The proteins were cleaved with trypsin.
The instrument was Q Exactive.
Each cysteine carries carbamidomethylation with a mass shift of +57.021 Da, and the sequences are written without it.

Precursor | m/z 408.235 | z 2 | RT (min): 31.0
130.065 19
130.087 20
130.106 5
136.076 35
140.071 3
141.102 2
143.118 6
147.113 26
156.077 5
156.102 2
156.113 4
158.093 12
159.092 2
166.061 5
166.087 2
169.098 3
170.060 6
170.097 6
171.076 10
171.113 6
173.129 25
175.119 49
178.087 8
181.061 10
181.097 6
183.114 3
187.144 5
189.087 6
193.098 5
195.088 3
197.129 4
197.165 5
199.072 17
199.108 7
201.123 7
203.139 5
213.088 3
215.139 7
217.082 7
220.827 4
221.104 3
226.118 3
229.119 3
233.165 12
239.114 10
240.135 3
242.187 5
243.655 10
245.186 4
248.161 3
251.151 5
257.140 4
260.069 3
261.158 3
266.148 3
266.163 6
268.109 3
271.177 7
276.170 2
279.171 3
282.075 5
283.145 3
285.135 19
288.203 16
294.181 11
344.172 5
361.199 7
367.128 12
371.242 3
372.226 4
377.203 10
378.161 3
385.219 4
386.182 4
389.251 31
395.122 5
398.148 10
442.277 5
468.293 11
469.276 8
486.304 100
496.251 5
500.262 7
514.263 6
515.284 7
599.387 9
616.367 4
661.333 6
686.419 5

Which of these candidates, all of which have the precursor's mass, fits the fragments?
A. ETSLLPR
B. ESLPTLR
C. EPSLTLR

B, peptide ESLPTLR. Matches (b and y ions) = 2 for A, 8 for B and 4 for C.

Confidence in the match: 0.99
Assignments: y4 486.30, y1 175.12, y3 389.25, b2-H2O 199.07, y2 288.20, y1-NH3 158.09, y4-H2O 468.29, y4(2+) 243.66, y5 599.39, y4-NH3 469.28, b2 217.08, y2-NH3 271.18, a2 189.09, y6 686.42, y3-NH3 372.23, y3-H2O 371.24